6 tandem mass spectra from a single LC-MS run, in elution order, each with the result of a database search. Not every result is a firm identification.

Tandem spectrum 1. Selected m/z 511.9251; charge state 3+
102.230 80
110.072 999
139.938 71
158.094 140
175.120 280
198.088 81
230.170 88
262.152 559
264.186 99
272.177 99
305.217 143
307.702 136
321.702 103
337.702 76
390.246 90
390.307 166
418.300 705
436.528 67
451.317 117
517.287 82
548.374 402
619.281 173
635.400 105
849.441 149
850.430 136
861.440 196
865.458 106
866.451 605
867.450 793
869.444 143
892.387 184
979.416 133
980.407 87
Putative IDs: {"(tmtpro)-LHSGSEGQGDSR": "85%"}
Formula: C55[13C]7H101N19[15N]2O24 | Calculated monoisotopic mass: 1532.7504 Da | Precursor mass error: +2.0 ppm | Intensity explained: 49% | From protein: Rap1 GTPase-activating protein 2 (Rap1gap2, Q5SVL6) | Precursor neutral mass: 1532.753 Da
Peaks accounted for:
102.230 80 unassigned
110.072 999 imm(H)
139.938 71 unassigned
158.094 140 y1-NH3
175.120 280 y1
198.088 81 unassigned
230.170 88 unassigned
262.152 559 y2
264.186 99 unassigned
272.177 99 unassigned
305.217 143 cleaved tag
307.702 136 unassigned
321.702 103 b3^2
337.702 76 unassigned
390.246 90 unassigned
390.307 166 a1
418.300 705 b1
436.528 67 unassigned
451.317 117 unassigned
517.287 82 unassigned
548.374 402 unassigned
619.281 173 y6
635.400 105 unassigned
849.441 149 unassigned
850.430 136 unassigned
861.440 196 unassigned
865.458 106 unassigned
866.451 605 unassigned
867.450 793 unassigned
869.444 143 unassigned
892.387 184 y9
979.416 133 y10
980.407 87 unassigned

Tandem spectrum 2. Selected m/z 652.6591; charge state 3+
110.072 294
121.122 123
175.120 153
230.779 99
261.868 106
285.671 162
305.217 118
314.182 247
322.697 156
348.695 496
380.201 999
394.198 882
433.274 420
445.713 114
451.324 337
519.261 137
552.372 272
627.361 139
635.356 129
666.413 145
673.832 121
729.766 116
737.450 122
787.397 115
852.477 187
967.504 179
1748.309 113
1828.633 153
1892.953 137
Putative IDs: unassigned
Precursor neutral mass: 1954.955 Da

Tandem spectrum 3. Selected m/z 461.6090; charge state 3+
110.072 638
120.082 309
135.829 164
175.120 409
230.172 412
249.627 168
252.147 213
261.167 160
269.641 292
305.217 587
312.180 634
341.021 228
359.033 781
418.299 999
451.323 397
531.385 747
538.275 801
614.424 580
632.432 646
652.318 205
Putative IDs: {"(tmtpro)-LLTVNPEHR": "95%"}
Formula: C55[13C]7H104N16[15N]2O17 | Calculated monoisotopic mass: 1381.8002 Da | Precursor mass error: +3.6 ppm | Intensity explained: 70% | From protein: Serine/threonine-protein kinase 32C (Stk32c, Q8QZV4) | Precursor neutral mass: 1381.805 Da
Peaks accounted for:
110.072 638 imm(H)
120.082 309 unassigned
135.829 164 unassigned
175.120 409 y1
230.172 412 unassigned
249.627 168 unassigned
252.147 213 unassigned
261.167 160 unassigned
269.641 292 y4^2
305.217 587 cleaved tag
312.180 634 y2
341.021 228 unassigned
359.033 781 unassigned
418.299 999 b1
451.323 397 unassigned
531.385 747 b2
538.275 801 y4
614.424 580 b3-H2O
632.432 646 b3
652.318 205 y5

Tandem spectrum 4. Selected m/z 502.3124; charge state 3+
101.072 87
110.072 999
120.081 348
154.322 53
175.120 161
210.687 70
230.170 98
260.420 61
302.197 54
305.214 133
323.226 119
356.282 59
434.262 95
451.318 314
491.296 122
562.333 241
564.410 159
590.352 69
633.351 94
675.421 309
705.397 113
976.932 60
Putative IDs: {"(tmtpro)-WALHELK(tmtpro)": "85%"}
Formula: C59[13C]14H115N13[15N]4O16 | Calculated monoisotopic mass: 1503.9059 Da | Precursor mass error: +6.3 ppm | Intensity explained: 60% | From protein: E3 ubiquitin-protein ligase RNF216 (Rnf216, P58283) | Precursor neutral mass: 1503.915 Da
Peaks accounted for:
101.072 87 unassigned
110.072 999 imm(H)
120.081 348 unassigned
154.322 53 unassigned
175.120 161 unassigned
210.687 70 unassigned
230.170 98 unassigned
260.420 61 unassigned
302.197 54 unassigned
305.214 133 cleaved tag
323.226 119 unassigned
356.282 59 unassigned
434.262 95 unassigned
451.318 314 y1
491.296 122 b1
562.333 241 b2
564.410 159 y2
590.352 69 unassigned
633.351 94 unassigned
675.421 309 b3
705.397 113 unassigned
976.932 60 unassigned

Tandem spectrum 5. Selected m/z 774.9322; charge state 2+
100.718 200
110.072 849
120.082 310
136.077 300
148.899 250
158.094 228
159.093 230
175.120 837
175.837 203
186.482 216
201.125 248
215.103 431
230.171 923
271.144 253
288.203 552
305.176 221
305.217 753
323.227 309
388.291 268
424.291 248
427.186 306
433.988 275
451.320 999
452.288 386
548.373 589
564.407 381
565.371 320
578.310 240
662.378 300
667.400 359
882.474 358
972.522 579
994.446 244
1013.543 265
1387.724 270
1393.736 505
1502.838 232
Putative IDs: not identified
Precursor neutral mass: 1547.850 Da

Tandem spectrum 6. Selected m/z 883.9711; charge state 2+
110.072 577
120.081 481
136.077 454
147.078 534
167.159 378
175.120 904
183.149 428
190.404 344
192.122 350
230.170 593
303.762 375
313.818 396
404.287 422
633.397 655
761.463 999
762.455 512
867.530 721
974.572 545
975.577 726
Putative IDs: unassigned
Precursor neutral mass: 1765.928 Da

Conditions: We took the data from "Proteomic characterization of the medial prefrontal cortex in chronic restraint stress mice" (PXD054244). Sample species: Mus musculus. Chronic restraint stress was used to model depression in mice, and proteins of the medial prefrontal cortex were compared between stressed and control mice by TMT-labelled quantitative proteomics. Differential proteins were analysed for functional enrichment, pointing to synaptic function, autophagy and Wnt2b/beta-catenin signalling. Experimental condition: material: medial prefrontal cortex. Proteins were digested with trypsin. For these measurements the instrument was Orbitrap Fusion Lumos.